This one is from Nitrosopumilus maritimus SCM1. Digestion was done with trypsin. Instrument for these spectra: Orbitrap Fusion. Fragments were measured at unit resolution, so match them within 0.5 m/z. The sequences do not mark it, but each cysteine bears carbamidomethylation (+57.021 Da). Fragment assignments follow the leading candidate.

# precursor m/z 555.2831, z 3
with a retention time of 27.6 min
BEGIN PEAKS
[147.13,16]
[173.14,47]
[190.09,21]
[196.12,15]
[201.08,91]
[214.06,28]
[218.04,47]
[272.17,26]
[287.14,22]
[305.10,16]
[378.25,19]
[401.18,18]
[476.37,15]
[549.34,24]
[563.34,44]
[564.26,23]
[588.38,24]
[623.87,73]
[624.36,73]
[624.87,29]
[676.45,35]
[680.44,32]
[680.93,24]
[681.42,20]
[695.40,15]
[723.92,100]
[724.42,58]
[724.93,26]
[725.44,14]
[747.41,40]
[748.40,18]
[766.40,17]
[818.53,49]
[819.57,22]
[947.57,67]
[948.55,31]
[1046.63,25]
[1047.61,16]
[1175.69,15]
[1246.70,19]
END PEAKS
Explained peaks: 147.13 (y1 +K), 476.37 (y4 +SNK), 563.34 (y5 +S), 676.45 (y6 +L), 747.41 (y7 +A), 818.53 (y8 +A), 947.57 (y9 +E), 1046.63 (y10 +V), 1175.69 (y11 +E), 588.38 (y11^2+), 1246.70 (y12 +A), 623.87 (y12^2+), 680.44 (y13^2+ +I), 723.92 (y14^2+ +S), 218.04 (b2 +GC), 305.10 (b3 +S), 695.40 (b14^2+), 287.14 (b3-H2O), 190.09 (a2), 549.34 (parent-H2O^3+), 748.40 (y7 13C), 819.57 (y8 13C), 948.55 (y9 13C), 1047.61 (y10 13C)
Candidates:
  GCSIAEVEAALSSNKK (0.99)
Modified residues: only the fixed ones
Cleavages seen: 13 of 15
Protein match: Multifunctional fusion protein (rpo1C, A9A460)
Location: 1048-1063
Taxon: Nitrosopumilus maritimus
Observed mass: 1662.827 Da
Order not fixed by the main ion series: G1-C2, S13-N14